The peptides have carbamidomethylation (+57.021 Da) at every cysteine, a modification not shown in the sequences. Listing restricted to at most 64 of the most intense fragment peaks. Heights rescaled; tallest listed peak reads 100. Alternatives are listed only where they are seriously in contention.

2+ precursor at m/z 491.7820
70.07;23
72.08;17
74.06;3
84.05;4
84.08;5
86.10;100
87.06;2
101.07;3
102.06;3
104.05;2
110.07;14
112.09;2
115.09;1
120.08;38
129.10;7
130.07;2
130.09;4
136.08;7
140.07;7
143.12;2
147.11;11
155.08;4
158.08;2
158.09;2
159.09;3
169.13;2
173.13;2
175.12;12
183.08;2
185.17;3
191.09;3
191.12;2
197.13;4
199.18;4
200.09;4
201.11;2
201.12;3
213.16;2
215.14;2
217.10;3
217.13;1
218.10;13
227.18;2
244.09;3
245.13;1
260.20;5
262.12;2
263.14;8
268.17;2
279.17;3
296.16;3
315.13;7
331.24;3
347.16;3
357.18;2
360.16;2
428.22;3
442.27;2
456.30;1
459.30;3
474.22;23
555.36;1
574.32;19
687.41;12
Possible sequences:
1. [Gln->pyro-Glu]-QALLDQALK - very strong
PTMs: cyclisation to pyroglutamate on the N-terminus
Formula: C44H75N11O14
Bonds covered: 7 of 8
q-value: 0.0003
Protein: DUF349 domain-containing protein (SRIMR7_34255, A0ABY3ZBG8)
Protein positions: 394-402
Precursor neutral mass: 981.549 Da
Fragment matches: a1 at 84.05 | Imm-K-NH3 at 84.08 | Imm-L/I at 86.10 | Imm-Q at 101.07 | y1-H2O at 129.10 | y1-NH3 at 130.09 | y1 at 147.11 | a2 at 155.08 | b2 at 183.08 | y2 at 260.20 | a3 at 268.17 | b3 at 296.16 | DQA internal at 315.13 | y3 at 331.24 | LDQ internal at 357.18 | LDQA internal at 428.22 | y4-NH3 at 442.27 | y4 at 459.30 | y5 at 574.32 | y6 at 687.41

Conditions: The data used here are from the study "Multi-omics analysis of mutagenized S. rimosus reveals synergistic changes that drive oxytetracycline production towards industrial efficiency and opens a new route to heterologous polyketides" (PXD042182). Sample from Streptomyces rimosus subsp. rimosus. Multi-omics comparison of wild-type Streptomyces rimosus with a classical-mutagenesis oxytetracycline hyperproducer, and a derivative in which the oxytetracycline cluster was deleted, grown in mannitol minimal medium. Label-free proteomes were taken during the oxytetracycline production phase (24 h) in biological triplicates. The runs here are MaxQuant peak-list partitions that each contain spectra from all samples. Experimental condition: material: cells. Proteins were cut into peptides with trypsin. Analysis was carried out on Q Exactive HF. Charge deconvolution was applied to those fragments whose charge was readable.